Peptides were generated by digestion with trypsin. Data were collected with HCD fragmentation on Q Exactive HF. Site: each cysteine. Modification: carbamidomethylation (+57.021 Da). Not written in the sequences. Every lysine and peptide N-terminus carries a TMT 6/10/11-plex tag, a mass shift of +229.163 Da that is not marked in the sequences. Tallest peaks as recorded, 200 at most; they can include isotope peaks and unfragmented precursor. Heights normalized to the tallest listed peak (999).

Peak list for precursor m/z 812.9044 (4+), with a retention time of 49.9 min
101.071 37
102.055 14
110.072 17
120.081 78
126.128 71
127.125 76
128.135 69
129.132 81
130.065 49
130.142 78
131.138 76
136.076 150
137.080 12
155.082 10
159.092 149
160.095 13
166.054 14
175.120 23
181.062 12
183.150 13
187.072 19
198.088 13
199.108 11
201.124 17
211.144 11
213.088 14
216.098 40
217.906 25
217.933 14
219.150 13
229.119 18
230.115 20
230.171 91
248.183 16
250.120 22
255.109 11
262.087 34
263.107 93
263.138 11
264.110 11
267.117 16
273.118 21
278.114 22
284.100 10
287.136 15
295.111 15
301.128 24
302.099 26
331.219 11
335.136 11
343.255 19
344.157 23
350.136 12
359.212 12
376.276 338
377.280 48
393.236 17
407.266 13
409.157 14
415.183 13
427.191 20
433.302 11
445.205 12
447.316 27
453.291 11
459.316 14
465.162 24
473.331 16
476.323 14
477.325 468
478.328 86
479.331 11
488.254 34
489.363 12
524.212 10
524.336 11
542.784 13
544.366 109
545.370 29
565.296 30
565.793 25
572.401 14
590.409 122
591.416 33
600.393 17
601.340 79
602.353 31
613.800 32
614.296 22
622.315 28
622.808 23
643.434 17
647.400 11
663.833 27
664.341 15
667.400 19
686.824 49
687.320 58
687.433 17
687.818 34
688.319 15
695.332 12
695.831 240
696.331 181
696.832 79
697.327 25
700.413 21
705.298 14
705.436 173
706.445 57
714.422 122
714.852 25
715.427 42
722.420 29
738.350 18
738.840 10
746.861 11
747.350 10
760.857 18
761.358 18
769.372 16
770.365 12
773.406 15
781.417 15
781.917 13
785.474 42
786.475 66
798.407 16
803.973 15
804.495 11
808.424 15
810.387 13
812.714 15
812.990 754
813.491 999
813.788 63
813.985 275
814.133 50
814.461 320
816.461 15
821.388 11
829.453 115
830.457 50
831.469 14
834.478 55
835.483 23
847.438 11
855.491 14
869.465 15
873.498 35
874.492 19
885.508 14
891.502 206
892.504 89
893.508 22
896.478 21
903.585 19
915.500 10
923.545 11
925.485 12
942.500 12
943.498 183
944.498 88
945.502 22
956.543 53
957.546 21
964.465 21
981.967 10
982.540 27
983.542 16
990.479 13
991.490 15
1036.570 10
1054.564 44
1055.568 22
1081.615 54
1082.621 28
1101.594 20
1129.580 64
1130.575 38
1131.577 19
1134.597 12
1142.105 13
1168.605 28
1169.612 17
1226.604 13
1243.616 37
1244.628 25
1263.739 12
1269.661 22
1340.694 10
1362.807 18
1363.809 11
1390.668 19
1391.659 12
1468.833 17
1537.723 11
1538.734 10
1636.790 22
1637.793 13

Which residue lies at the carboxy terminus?
Lysine (K)

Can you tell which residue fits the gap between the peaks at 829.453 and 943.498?
A gap of 114.045 fits asparagine (N), residue mass 114.043.

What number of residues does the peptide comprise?
The peptide is 24 residues long.

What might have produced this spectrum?
EEILDNWNM(+15.99)FVGSQATNYGEDLTK
Confidence: 99%

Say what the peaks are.
477.325: y_2
376.276: y_1
891.502: y_6
943.498: b_6
705.436: y_4
136.076: immonium Y
159.092: immonium W
714.422: b_4
590.409: y_3
829.453: b_5
230.171: intact tag
892.504: y_6 iso1
944.498: b_6 iso1
478.328: y_2 iso1
129.132: tag reporter
601.340: b_3
120.081: immonium F
130.142: tag reporter
131.138: tag reporter
127.125: tag reporter
126.128: tag reporter
128.135: tag reporter
1129.580: b_7
706.445: y_4 iso1
834.478: y_5
830.457: b_5 iso1
377.280: y_1 iso1
1054.564: y_7
715.427: b_4 iso1
216.098: internal SQ
1130.575: b_7 iso1
1243.616: b_8
101.071: immonium Q
873.498: y_6-H2O
262.087: internal NM(+15.99)
488.254: b_2
591.416: y_3 iso1
1168.605: y_8
302.099: internal GED
1244.628: b_8 iso1
301.128: internal NW
465.162: internal YGED
344.157: internal GSQA
835.483: y_5 iso1
945.502: b_6 iso2
1269.661: y_9
250.120: internal NY-CO
1636.790: b_11
893.508: y_6 iso2
1055.568: y_7 iso1
278.114: internal NY
273.118: internal GSQ
1131.577: b_7 iso2
187.072: internal GE
229.119: internal LD
1169.612: y_8 iso1
201.124: internal LD-CO
267.117: internal M(+15.99)F-CO
287.136: internal SQA
295.111: internal M(+15.99)F
816.461: y_5-H2O
572.401: y_3-H2O
102.055: immonium E
459.316: y_2-H2O
409.157: internal NM(+15.99)F
415.183: internal GEDL
198.088: internal SQ-H2O
160.095: immonium W iso1
1637.793: b_11 iso1
359.212: b_1
350.136: internal YGE
925.485: b_6-H2O
137.080: immonium Y iso1
335.136: internal NYG
331.219: a_1
1537.723: b_10
255.109: internal GSQ-H2O
479.331: y_2 iso2
847.438: y_14-H2O^2+
1340.694: y_10
915.500: a_6
1538.734: b_10 iso1